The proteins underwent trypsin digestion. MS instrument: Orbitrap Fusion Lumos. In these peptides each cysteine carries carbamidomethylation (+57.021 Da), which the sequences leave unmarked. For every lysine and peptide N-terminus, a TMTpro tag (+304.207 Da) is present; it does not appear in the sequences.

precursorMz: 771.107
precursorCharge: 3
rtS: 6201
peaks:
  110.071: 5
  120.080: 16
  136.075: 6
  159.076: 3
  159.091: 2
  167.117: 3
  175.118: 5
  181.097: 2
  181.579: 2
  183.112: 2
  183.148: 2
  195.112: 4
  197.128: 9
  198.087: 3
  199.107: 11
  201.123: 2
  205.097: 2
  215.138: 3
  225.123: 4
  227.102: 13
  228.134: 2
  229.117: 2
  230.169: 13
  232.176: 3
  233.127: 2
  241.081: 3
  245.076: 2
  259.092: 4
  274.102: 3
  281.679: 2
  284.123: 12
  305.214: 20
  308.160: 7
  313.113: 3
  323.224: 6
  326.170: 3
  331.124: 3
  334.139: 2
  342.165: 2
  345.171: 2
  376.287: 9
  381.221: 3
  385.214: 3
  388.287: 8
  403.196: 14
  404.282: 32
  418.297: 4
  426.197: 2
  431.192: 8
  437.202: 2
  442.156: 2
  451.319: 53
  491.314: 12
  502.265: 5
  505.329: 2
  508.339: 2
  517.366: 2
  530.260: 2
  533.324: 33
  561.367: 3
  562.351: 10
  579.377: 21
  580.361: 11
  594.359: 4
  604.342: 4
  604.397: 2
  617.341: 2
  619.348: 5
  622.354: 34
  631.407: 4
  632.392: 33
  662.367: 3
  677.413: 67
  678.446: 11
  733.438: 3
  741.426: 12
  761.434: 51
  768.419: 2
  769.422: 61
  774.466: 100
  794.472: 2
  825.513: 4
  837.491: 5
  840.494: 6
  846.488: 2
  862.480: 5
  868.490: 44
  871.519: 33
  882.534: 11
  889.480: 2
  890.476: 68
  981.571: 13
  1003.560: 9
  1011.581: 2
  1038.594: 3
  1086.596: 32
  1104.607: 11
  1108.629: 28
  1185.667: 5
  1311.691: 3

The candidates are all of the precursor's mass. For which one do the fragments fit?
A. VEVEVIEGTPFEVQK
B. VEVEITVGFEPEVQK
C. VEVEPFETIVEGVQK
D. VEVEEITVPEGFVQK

Answer: D
Count the b and y ions that match: 7 for A, 8 for B, 7 for C and 14 for D.

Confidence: 99%
Annotation: 451.319 -> y1, 579.377 -> y2, 678.446 -> y3, 825.513 -> y4, 882.534 -> y5, 1011.581 -> y6, 1108.629 -> y7, 404.282 -> b1, 533.324 -> b2, 632.392 -> b3, 761.434 -> b4, 890.476 -> b5, 1003.560 -> b6, 1104.607 -> b7, 561.367 -> y2-H2O, 562.351 -> y2-NH3, 281.679 -> y2-NH3 2+, 1086.596 -> b7-H2O, 1185.667 -> b8-H2O, 376.287 -> a1, 505.329 -> a2, 604.397 -> a3, 733.438 -> a4, 862.480 -> a5, 284.123 -> int(PEG), 308.160 -> int(VPE-H2O), 326.170 -> int(VPE), 334.139 -> int(EGF), 431.192 -> int(PEGF), 530.260 -> int(PEGFV), 120.080 -> Imm-F, 305.214 -> cleaved tag
Probably mixed in: VSMFVLGTGDEPPPEK, 3+, precursor 771.09. Ions: 491.314 -> b2, 580.361 -> y2, 622.354 -> b3, 677.413 -> y3, 769.422 -> b4, 774.466 -> y4, 868.490 -> b5, 871.519 -> y5, 981.571 -> b6, 1038.594 -> b7, 1311.691 -> b10